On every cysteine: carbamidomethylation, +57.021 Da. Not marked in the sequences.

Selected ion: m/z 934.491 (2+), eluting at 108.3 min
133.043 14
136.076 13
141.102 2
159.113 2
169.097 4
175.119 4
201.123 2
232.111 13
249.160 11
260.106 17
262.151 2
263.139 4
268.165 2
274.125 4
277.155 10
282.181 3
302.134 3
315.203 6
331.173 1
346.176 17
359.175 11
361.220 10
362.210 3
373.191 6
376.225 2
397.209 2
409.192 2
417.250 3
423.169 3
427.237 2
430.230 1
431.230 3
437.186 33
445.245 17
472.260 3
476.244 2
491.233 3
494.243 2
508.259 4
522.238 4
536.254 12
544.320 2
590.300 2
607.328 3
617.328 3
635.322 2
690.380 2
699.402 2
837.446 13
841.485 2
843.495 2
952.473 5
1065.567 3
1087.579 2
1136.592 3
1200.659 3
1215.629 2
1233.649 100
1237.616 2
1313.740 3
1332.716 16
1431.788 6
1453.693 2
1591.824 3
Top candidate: YLCVVPALDFTLDVSR - probable
Molecular formula: C85H134N20O25S
Intensity explained: 79%
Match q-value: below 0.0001
Protein match: Glucose-6-phosphate isomerase (pgi, Q1CX51)
Position in protein: 13-28
Residues whose order the peaks leave open: Y1-L2, T11-L12
Interpreted peaks:
133.043 14 imm. C(cam)
136.076 13 imm. Y
141.102 2 int. PA-CO
159.113 2 none
169.097 4 int. PA
175.119 4 y1
201.123 2 none
232.111 13 int. CV-CO
249.160 11 a2
260.106 17 int. CV
262.151 2 y2
263.139 4 none
268.165 2 int. VPA
274.125 4 int. LC
277.155 10 b2
282.181 3 int. PAL
302.134 3 int. DVS
315.203 6 none
331.173 1 none
346.176 17 none
359.175 11 int. CVV
361.220 10 y3
362.210 3 int. FTL
373.191 6 int. LCV
376.225 2 none
397.209 2 int. PALD
409.192 2 a3
417.250 3 none
423.169 3 none
427.237 2 none
430.230 1 none
431.230 3 none
437.186 33 b3
445.245 17 none
472.260 3 int. LCVV
476.244 2 y4
491.233 3 none
494.243 2 none
508.259 4 a4
522.238 4 none
536.254 12 b4
544.320 2 none
590.300 2 none
607.328 3 a5
617.328 3 y11++
635.322 2 b5
690.380 2 y6
699.402 2 none
837.446 13 y7
841.485 2 none
843.495 2 none
952.473 5 y8
1065.567 3 y9
1087.579 2 none
1136.592 3 y10
1200.659 3 none
1215.629 2 y11-H2O
1233.649 100 y11
1237.616 2 none
1313.740 3 none
1332.716 16 y12
1431.788 6 y13
1453.693 2 none
1591.824 3 y14

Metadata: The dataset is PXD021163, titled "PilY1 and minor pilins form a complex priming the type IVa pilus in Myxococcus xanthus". Organism of origin: Myxococcus xanthus DK 1622. Sample details: strain: DK1622 derivative. The protease here was trypsin. Analysis was carried out on Q Exactive.